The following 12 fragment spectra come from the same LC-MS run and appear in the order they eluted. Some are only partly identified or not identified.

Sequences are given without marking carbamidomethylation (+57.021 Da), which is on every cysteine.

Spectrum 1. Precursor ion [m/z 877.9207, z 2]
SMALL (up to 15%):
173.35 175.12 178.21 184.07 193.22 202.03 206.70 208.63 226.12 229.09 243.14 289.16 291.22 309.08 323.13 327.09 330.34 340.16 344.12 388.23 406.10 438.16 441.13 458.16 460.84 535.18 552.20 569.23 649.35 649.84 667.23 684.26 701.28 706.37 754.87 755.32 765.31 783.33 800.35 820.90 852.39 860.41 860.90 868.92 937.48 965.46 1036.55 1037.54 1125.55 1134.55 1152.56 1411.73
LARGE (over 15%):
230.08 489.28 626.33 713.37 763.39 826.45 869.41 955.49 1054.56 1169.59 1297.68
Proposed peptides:
1. NDNNKDVELSHTVNR, 99%
Peak assignments:
mz,ion
175.12,y(1)
229.09,internal NN
230.08,b(2)
243.14,internal NK
289.16,y(2)
327.09,b(3)-NH3
344.12,b(3)
388.23,y(3)
441.13,b(4)-NH3
458.16,b(4)
489.28,y(4)
569.23,b(5)-NH3
626.33,y(5)
649.35,y(11)^2
649.84,y(11)^2 M+1
684.26,b(6)-NH3
701.28,b(6)
706.37,y(12)^2
713.37,y(6)
754.87,y(13)-NH3^2
763.39,y(13)^2
783.33,b(7)-NH3
800.35,b(7)
820.90,y(14)^2
826.45,y(7)
868.92,precursor-H2O^2
869.41,precursor-NH3^2
937.48,y(8)-H2O
955.49,y(8)
1036.55,y(9)-H2O
1037.54,y(9)-NH3
1054.56,y(9)
1152.56,y(10)-NH3
1169.59,y(10)
1297.68,y(11)
1411.73,y(12)

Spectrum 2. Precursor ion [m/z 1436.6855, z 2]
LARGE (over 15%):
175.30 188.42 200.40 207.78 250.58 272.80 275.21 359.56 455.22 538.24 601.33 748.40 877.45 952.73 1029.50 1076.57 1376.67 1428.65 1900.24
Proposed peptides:
1. LEATGDNNPASQQGLANDAKEFPGGDKK, 90%
Peak assignments:
mz,ion
275.21,y(2)
455.22,internal PGGDK
601.33,y(6)
748.40,y(7)
877.45,y(8)
1029.50,y(20)^2
1076.57,y(10)
1376.67,y(13)

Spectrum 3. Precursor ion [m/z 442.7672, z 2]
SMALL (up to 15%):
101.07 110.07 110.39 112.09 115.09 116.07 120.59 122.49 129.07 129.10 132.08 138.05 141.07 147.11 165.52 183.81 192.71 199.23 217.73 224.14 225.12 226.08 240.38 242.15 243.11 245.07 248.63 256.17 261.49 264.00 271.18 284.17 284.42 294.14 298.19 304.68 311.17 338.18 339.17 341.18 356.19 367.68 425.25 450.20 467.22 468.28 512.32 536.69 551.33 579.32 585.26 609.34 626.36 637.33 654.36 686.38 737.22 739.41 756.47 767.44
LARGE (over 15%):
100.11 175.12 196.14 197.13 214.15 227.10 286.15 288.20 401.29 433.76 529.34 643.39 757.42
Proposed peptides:
1. QLNQLLR, 99%
Peak assignments:
mz,ion
101.07,a(1)
112.09,Imm-R-NH3
175.12,y(1)
214.15,a(2)
224.14,b(2)-H2O
225.12,b(2)-NH3
242.15,b(2)
243.11,internal NQ
271.18,y(2)-NH3
288.20,y(2)
338.18,b(3)-H2O
339.17,b(3)-NH3
356.19,b(3)
401.29,y(3)
433.76,precursor-H2O^2
467.22,b(4)-NH3
512.32,y(4)-NH3
529.34,y(4)
579.32,b(5)-H2O
626.36,y(5)-NH3
643.39,y(5)
756.47,y(6)

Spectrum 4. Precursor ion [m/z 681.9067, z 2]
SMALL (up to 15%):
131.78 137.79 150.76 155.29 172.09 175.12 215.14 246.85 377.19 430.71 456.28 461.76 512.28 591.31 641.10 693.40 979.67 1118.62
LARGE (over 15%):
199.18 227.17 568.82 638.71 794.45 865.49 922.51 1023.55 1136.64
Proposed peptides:
1. ILLTGATGYIGKR, 99%
Peak assignments:
mz,ion
175.12,y(1)
199.18,a(2)
215.14,internal LT
227.17,b(2)
461.76,y(9)^2
512.28,y(10)^2
568.82,y(11)^2
693.40,y(6)
794.45,y(7)
865.49,y(8)
922.51,y(9)
1023.55,y(10)
1118.62,y(11)-H2O
1136.64,y(11)

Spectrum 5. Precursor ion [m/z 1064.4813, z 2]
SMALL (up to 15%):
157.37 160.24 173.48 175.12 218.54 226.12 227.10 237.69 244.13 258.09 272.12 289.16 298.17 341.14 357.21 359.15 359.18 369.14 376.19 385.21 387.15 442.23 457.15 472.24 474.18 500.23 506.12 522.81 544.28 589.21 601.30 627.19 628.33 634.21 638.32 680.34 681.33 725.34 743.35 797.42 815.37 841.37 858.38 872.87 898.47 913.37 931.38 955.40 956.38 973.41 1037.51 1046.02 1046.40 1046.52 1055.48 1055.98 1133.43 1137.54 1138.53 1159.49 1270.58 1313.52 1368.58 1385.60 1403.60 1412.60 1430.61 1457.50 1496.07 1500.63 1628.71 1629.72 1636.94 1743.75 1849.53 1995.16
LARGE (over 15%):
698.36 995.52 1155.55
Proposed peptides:
1. DGVLDKDDDCPTVPGPASNR, 99%
Peak assignments:
mz,ion
175.12,y(1)
226.12,internal GPA
244.13,a(3)
258.09,internal CP
272.12,b(3)
289.16,y(2)
298.17,internal PTV
357.21,a(4)
359.15,internal DKD
376.19,y(3)
385.21,b(4)
472.24,a(5)
474.18,internal DKDD
500.23,b(5)
506.12,internal DDDC
544.28,y(5)
601.30,y(6)
628.33,b(6)
680.34,y(7)-H2O
681.33,y(7)-NH3
698.36,y(7)
725.34,b(7)-H2O
743.35,b(7)
797.42,y(8)
841.37,b(16)^2
858.38,b(8)
898.47,y(9)
955.40,b(9)-H2O
956.38,b(9)-NH3
973.41,b(9)
995.52,y(10)
1055.48,precursor-H2O^2
1055.98,precursor-NH3^2
1133.43,b(10)
1137.54,y(11)-H2O
1138.53,y(11)-NH3
1155.55,y(11)
1270.58,y(12)
1313.52,b(12)-H2O
1368.58,y(13)-NH3
1385.60,y(13)
1412.60,b(13)-H2O
1430.61,b(13)
1500.63,y(14)
1628.71,y(15)
1629.72,y(15) M+1
1743.75,y(16)

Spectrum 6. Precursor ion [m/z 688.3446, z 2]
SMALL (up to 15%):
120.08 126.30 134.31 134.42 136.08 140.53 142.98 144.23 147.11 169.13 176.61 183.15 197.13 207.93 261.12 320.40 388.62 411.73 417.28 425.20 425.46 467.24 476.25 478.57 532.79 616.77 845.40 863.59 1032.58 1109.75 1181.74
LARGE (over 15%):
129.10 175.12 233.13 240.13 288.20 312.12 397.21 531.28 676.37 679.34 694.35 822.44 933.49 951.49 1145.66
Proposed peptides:
1. (pyro)-QAEIEKYNELR, 99%
Peak assignments:
mz,ion
136.08,Imm-Y
175.12,y(1)
288.20,y(2)
312.12,b(3)
397.21,a(4)
411.73,y(6)^2
425.20,b(4)
467.24,y(7)-H2O^2
476.25,y(7)^2
531.28,y(4)
532.79,y(8)^2
679.34,precursor-H2O^2
694.35,y(5)
822.44,y(6)
845.40,b(7)
951.49,y(7)

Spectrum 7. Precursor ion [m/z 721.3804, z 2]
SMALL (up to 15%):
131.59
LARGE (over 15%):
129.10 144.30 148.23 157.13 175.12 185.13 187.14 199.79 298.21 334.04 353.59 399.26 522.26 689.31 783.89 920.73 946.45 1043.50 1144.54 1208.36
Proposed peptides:
1. ALITPSAVSYYEK, 90%
Peak assignments:
mz,ion
129.10,y(1)-H2O
157.13,a(2)
185.13,b(2)
298.21,b(3)
399.26,b(4)
522.26,y(9)^2
689.31,y(5)
946.45,y(8)
1043.50,y(9)
1144.54,y(10)

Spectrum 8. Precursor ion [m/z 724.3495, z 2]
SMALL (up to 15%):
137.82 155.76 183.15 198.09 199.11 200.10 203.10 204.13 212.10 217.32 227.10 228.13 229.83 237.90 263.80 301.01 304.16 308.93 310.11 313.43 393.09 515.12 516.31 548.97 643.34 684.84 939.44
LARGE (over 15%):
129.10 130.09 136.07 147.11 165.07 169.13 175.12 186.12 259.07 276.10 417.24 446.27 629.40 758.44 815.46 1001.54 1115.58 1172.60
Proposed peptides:
1. M(ox)QGNWGELVLER, 99%
Peak assignments:
mz,ion
175.12,y(1)
212.10,b(2)-CH4SO
259.07,b(2)-NH3
276.10,b(2)
304.16,y(2)
417.24,y(3)
516.31,y(4)
629.40,y(5)
758.44,y(6)
815.46,y(7)
1001.54,y(8)
1115.58,y(9)
1172.60,y(10)

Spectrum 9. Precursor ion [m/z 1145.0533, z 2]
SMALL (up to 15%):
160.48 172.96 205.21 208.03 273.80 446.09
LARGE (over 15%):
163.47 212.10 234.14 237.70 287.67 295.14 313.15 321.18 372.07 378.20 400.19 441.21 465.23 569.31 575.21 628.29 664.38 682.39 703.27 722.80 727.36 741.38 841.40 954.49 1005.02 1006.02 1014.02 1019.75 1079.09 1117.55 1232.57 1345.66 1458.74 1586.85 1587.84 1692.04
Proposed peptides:
1. M(ox)DPNTQKLIDYINVYSGSSK, 99%
Peak assignments:
mz,ion
212.10,internal PN
234.14,y(2)
295.14,internal PNT-H2O
313.15,internal PNT
321.18,y(3)
378.20,y(4)
441.21,internal PNTQ
465.23,y(5)
569.31,internal PNTQK
575.21,b(5)
628.29,y(6)
682.39,internal PNTQKL
703.27,b(6)
727.36,y(7)
841.40,y(8)
954.49,y(9)
1005.02,y(18)-H2O^2
1014.02,y(18)^2
1117.55,y(10)
1232.57,y(11)
1345.66,y(12)
1458.74,y(13)
1586.85,y(14)
1587.84,y(14) M+1

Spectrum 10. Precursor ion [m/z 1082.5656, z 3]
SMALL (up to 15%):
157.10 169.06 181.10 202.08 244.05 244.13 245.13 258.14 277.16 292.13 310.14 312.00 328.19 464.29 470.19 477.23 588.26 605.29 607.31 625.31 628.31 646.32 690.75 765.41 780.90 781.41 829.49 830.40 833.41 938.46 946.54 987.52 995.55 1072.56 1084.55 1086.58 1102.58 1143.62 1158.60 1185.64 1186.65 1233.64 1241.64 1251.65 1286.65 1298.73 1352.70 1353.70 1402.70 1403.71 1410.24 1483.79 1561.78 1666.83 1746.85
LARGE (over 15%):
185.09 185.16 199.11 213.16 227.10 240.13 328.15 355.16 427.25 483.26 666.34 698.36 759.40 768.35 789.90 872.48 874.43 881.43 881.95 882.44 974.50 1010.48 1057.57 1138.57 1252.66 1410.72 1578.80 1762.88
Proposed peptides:
1. VLVDPEQKYLLGQPSPETLKELYQNSEK, 98%
Peak assignments:
mz,ion
157.10,internal PS-CO
185.09,internal PS
185.16,a(2)
199.11,internal PE-CO
202.08,internal NS
213.16,b(2)
227.10,internal PE
258.14,y(2)-H2O
277.16,internal YL
292.13,internal YQ
310.14,internal PET-H2O
328.15,internal PET
328.19,internal LVD
355.16,internal PEQ
427.25,b(4)
470.19,internal DPEQ
477.23,y(4)
483.26,internal PEQK
588.26,y(5)-NH3
605.29,y(5)
625.31,internal PSPETL
646.32,internal PEQKY
759.40,internal PEQKYL
768.35,y(6)
780.90,y(13)-H2O^2
781.41,b(7)
789.90,y(13)^2
833.41,y(14)^2
881.43,y(7)
881.95,y(15)^2
882.44,y(15)^2 M+1
974.50,y(17)^2
1010.48,y(8)
1072.56,b(9)
1138.57,y(9)
1185.64,b(10)
1186.65,b(10) M+1
1233.64,y(10)-H2O
1251.65,y(10)
1252.66,y(10) M+1
1298.73,b(11)
1352.70,y(11)
1353.70,y(11) M+1
1410.24,y(24)^2
1561.78,y(13)-NH3
1578.80,y(13)
1762.88,y(15)

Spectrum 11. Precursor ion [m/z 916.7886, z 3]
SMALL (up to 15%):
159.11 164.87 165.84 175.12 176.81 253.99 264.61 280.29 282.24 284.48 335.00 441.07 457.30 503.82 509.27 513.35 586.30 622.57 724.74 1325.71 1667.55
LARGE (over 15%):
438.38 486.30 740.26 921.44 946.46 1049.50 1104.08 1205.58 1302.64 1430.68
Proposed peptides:
1. AM(ox)SDKVIGQIMQQPGVQYAYTTFR, 80%
2. AMSDKVIGQIM(ox)QQPGVQYAYTTFR, 5%
These differ only in where the modification sits.
Peak assignments (top candidate):
mz,ion
175.12,y(1)
921.44,y(7)
946.46,b(9)
1049.50,y(8)
1205.58,y(10)
1302.64,y(11)
1430.68,y(12)

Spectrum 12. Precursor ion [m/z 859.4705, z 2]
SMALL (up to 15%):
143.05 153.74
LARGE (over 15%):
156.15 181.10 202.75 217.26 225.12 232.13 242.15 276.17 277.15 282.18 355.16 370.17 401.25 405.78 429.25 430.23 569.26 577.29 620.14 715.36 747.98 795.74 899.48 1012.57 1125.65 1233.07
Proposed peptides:
1. LQSTYILALPEQVDK, 90%
Peak assignments:
mz,ion
225.12,b(2)-NH3
242.15,b(2)
277.15,internal YI
282.18,internal ALP
355.16,internal PEQ
430.23,b(4)
569.26,internal PEQVD
715.36,y(6)
899.48,y(8)
1012.57,y(9)
1125.65,y(10)

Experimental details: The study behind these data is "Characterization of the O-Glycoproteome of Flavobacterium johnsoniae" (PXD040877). The sample analysed here came from Flavobacterium johnsoniae UW101. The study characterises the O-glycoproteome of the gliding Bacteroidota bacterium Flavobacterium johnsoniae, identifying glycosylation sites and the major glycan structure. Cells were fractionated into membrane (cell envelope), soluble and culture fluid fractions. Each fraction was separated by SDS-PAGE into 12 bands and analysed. Proteins were digested with trypsin. Instrument of acquisition: Orbitrap Fusion Lumos.